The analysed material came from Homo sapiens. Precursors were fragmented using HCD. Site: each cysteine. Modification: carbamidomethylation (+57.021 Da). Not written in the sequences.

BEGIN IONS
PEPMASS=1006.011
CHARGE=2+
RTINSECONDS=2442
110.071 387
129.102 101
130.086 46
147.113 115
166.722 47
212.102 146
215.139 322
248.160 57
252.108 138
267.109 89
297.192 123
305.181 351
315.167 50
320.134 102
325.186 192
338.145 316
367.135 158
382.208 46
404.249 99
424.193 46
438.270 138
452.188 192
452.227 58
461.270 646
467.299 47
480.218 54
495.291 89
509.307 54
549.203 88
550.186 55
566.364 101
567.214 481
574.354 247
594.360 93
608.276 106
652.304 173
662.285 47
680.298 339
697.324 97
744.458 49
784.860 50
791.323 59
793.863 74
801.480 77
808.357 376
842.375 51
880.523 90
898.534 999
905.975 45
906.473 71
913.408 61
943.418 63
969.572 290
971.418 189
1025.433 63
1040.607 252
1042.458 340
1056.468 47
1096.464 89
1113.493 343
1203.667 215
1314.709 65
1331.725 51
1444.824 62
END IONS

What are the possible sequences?
AEHNDLQYAAPGGLIGVGTK
Certainty: 0.99

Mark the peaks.
y1 +K	147.11
y2 +T	248.16
y3 +G	305.18
y4 +V	404.25
y5 +G	461.27
y6 +I	574.35
y8 +GL	744.46
y9 +G	801.48
y10 +P	898.53
y11 +A	969.57
y12 +A	1040.61
y13 +Y	1203.67
y14 +Q	1331.73
y15 +L	1444.82
y18++ +HND	905.98
b3 +AEH	338.15
b4 +N	452.19
b5 +D	567.21
b6 +L	680.30
b7 +Q	808.36
b8 +Y	971.42
b9 +A	1042.46
b10 +A	1113.49
y1-H2O	129.10
y1-NH3	130.09
y10-H2O	880.52
y14-NH3	1314.71
b3-H2O	320.13
b5-H2O	549.20
b5-NH3	550.19
b6-H2O	662.29
b7-NH3	791.32
b9-NH3	1025.43
b10-NH3	1096.46
a4	424.19
a6	652.30
a8	943.42
PGG internal	212.10
HN internal	252.11
EH internal	267.11
GVGT internal	315.17
PGGL internal	325.19
HND internal	367.14
PGGLI internal	438.27
HNDL internal	480.22
PGGLIG internal	495.29
imm(H)	110.07
y18++ iso1	906.47

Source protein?
Eukaryotic translation initiation factor 2 subunit 3B (EIF2S3B, Q2VIR3), residues 323 to 342 (not unique: other genes encoding it, 1).

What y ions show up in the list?
y1, y2, y3, y4, y5, y6, y8, y9, y10, y11, y12, y13, y14, y15 and y18.

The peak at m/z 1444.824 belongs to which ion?
The m/z 1444.824 peak is y15, meaning the last 15 residues (LQYAAPGGLIGVGTK), charge 1+.